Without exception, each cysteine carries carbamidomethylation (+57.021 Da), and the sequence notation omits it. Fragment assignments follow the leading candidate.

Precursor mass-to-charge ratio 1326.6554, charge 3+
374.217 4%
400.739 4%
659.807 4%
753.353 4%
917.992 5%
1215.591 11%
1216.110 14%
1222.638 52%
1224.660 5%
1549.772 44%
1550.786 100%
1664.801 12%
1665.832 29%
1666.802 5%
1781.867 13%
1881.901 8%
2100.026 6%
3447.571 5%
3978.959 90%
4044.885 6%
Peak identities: y3 at 374.217 | y10 at 1222.638 | y13 at 1549.772 | y14 at 1664.801 | b15 at 1781.867
Candidates: {"LANRIEMYLQESGFEVAFSKDPTEPASWFFIQAR": 0.60}

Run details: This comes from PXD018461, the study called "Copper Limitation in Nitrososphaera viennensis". This one is from Nitrososphaera viennensis EN76. The sample: strain: EN76; material: cells; treatment: copper limitation (TETA chelator); time: 13 days; extract: TRIzol protein extract. The enzyme used for digestion was trypsin. The experiment used Q Exactive Plus as its mass spectrometer. Charge deconvolution was applied to those fragments whose charge was readable.